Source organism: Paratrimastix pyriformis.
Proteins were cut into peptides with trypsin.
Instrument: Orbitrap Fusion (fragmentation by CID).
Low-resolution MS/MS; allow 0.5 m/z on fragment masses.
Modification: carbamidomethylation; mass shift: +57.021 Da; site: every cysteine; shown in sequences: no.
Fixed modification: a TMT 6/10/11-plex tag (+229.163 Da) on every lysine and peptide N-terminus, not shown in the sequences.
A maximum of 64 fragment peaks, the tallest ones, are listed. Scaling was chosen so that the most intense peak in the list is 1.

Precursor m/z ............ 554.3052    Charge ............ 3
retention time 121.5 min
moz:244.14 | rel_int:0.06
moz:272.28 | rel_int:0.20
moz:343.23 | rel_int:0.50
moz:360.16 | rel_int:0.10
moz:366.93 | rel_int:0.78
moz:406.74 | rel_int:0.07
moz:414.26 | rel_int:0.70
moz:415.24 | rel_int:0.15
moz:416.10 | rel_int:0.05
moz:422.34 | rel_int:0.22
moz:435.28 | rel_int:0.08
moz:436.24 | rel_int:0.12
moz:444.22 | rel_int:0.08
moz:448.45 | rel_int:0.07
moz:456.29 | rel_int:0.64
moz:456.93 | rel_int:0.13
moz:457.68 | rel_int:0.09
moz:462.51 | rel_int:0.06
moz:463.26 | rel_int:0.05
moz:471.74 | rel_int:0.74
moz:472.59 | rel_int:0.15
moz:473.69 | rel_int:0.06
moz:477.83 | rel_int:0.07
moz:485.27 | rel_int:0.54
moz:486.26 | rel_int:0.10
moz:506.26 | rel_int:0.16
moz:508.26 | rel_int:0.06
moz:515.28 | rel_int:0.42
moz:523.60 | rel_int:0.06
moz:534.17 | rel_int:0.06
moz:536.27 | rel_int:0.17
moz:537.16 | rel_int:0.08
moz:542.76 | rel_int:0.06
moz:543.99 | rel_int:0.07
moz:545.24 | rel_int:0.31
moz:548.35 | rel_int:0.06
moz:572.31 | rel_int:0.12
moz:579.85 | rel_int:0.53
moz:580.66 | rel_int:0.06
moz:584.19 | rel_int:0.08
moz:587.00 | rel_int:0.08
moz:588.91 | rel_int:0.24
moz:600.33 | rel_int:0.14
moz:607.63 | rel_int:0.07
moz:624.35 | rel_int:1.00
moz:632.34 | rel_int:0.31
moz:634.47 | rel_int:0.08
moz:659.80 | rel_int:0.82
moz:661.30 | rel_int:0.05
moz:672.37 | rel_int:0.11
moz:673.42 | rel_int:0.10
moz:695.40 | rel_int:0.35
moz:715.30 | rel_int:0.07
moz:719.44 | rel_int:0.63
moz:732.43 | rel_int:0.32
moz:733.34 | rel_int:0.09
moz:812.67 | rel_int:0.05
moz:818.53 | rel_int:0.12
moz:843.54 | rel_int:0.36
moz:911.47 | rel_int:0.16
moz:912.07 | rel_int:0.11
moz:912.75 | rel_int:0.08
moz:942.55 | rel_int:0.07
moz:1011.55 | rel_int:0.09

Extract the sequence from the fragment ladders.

Neutral precursor mass: 1659.894 Da, from m/z 554.3052 at charge 3+.

y series, C-terminal residue first, counted from water plus a proton (19.018):
y2 272.28: +253.26 = a gap, perhaps P + R
y3 343.23: +70.95 = A
y4 414.26: +71.03 = A
y5 485.27: +71.01 = A
y6 632.34: +147.07 = F
y7 719.44: +87.10 = S
y8 818.53: +99.09 = V
Spacing between the final y ion and MH+: 842.37 = an open gap

The b ladder begins at 1.007 (a proton) and is read from the N-terminus:
b ion 600.33: +599.32 = an open gap
b ion 715.30: +114.97 = D
b ion 843.54: +128.24 = Q
b ion 942.55: +99.01 = V

What the steps support is [599.32]DQVSFAAA[253.26]; they leave the rest open.

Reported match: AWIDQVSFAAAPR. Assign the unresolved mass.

- (tmt)-AWI: calculated 599.363, observed 599.32
- PR: calculated 253.154, observed 253.26
The peptide's calculated mass is 1659.894 Da.

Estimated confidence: 0.99
Identified fragments: 272.28 = y2, 343.23 = y3, 360.16 = y7++, 414.26 = y4, 415.24 = y4 isotope, 422.34 = b5++, 471.74 = b6++, 485.27 = y5, 486.26 = y5 isotope, 506.26 = b7-H2O++, 515.28 = b7++, 548.35 = precursor-H2O+++, 572.31 = a3, 579.85 = b8-H2O++, 588.91 = b8++, 600.33 = b3, 624.35 = b9++, 632.34 = y6, 659.80 = b10++, 695.40 = b11++, 715.30 = b4, 719.44 = y7, 818.53 = y8, 843.54 = b5, 942.55 = b6, 1011.55 = b7-H2O